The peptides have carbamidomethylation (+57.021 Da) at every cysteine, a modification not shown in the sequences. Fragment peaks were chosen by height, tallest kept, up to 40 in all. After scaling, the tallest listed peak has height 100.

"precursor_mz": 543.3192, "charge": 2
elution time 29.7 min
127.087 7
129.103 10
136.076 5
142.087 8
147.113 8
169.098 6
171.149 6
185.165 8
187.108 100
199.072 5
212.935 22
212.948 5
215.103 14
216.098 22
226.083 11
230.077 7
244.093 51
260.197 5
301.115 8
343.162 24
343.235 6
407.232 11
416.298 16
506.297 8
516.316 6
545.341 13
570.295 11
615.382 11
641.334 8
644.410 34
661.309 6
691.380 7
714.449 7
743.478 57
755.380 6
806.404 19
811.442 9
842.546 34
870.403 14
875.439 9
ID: NEVVVELRK (confidence 99%)
PTMs: none
Molecular formula: C47H84N14O15
Precursor error: -0.2 ppm
Explained intensity: 45%
Bond coverage: 6 of 8
Protein: Importin subunit alpha-3 (KPNA4, O00629)
Residues: 30-38
Organism: Homo sapiens
Measured neutral mass: 1084.624 Da
Residues the ladder does not order: N1-E2, L7-R8
Peaks accounted for:
127.087 7 ?
129.103 10 y1-18
136.076 5 ?
142.087 8 ?
147.113 8 y1
169.098 6 ?
171.149 6 ?
185.165 8 ?
187.108 100 ?
199.072 5 ?
212.935 22 ?
212.948 5 ?
215.103 14 ?
216.098 22 a2
226.083 11 b2-18
230.077 7 ?
244.093 51 b2
260.197 5 ?
301.115 8 ?
343.162 24 b3
343.235 6 ?
407.232 11 ?
416.298 16 y3
506.297 8 ?
516.316 6 ?
545.341 13 y4
570.295 11 ?
615.382 11 ?
641.334 8 ?
644.410 34 y5
661.309 6 ?
691.380 7 ?
714.449 7 ?
743.478 57 y6
755.380 6 ?
806.404 19 ?
811.442 9 ?
842.546 34 y7
870.403 14 ?
875.439 9 ?
Further peaks fit a co-eluting peptide: DVDNAYM(ox)IK, charge 2, m/z 542.75; its peaks: 215.10: b2 | 260.20: y2 | 407.23: y3 | 570.30: y4 | 641.33: y5 | 755.38: y6 | 870.40: y7

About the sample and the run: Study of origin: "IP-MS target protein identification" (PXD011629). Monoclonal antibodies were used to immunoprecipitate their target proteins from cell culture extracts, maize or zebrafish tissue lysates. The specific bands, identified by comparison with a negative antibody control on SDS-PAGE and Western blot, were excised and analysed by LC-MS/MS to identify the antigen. Sample details: material: SDS-PAGE gel band of immunoprecipitate; treatment: immunoprecipitation with monoclonal antibody; extract: antibody pull-down, in-gel digest. The protease used was trypsin. Method used for fragmentation: HCD.